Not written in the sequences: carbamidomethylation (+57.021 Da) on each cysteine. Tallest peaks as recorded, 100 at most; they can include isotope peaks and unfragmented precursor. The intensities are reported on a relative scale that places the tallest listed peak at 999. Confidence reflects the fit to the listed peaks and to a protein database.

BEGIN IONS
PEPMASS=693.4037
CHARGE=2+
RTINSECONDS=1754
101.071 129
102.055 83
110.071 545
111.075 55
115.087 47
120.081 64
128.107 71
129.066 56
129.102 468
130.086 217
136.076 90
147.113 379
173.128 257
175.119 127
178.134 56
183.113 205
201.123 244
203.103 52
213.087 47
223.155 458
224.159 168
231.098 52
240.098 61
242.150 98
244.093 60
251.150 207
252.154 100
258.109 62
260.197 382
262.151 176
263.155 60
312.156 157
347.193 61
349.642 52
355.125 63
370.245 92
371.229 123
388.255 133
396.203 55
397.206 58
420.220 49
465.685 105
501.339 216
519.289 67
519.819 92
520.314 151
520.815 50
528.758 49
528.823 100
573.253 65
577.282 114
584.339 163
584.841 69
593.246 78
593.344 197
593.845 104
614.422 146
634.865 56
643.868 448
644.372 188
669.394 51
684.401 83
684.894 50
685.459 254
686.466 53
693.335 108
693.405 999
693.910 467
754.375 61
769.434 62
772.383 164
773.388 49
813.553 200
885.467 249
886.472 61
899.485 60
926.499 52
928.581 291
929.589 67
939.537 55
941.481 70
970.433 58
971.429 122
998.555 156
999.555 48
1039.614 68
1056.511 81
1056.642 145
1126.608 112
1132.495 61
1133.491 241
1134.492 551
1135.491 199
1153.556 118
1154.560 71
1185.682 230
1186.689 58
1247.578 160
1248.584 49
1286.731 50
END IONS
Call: VTEQDKAILQLK
Confidence in the match: high, 99%
Modified residues: none
Precursor mass error: +0.2 ppm
Matched intensity: 64%
Protein's organism: Homo sapiens
Order not shown by the fragments: none
Fragment annotation: y1 (147.113); y2 (260.197); y3 (388.255); y4 (501.339); y5 (614.422); y6 (685.459); y7 (813.553); y8 (928.581); y9 (1056.642); y9++ (528.823); y10 (1185.682); y10++ (593.344); y11 (1286.731); y11++ (643.868); b2 (201.123); b5 (573.253); b7 (772.383); b8 (885.467); b9 (998.555); b10 (1126.608); y1-H2O (129.102); y1-NH3 (130.086); y3-H2O (370.245); y3-NH3 (371.229); y9-NH3 (1039.614); y9-H2O++ (519.819); y9-NH3++ (520.314); y10-H2O++ (584.339); y11-H2O++ (634.865); b2-H2O (183.113); b3-H2O (312.156); b7-H2O (754.375); a2 (173.128); precursor-H2O++ (684.401); precursor-NH3++ (684.894); precursor++ (693.405); internal-TE-CO (203.103); internal-TE-H2O (213.087); internal-TE (231.098); internal-EQ-H2O (240.098); internal-LQ (242.150); internal-QD (244.093); internal-EQ (258.109); immonium Q (101.071); immonium E (102.055); y9-NH3++ isotope (520.815); y10-H2O++ isotope (584.841); y10++ isotope (593.845); y11++ isotope (644.372); y6 isotope (686.466); precursor++ isotope (693.910); b7 isotope (773.388); b8 isotope (886.472); y8 isotope (929.589); b9 isotope (999.555); y10 isotope (1186.689)

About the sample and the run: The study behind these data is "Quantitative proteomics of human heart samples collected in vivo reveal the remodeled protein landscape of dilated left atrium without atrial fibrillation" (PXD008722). Material from Homo sapiens was analysed. Recorded for this sample: material: right atrium biopsy; clinical group: mitral valve regurgitation; fraction: 10. The digest was prepared with trypsin. Peptides were fragmented with HCD and the spectra were recorded on Q Exactive.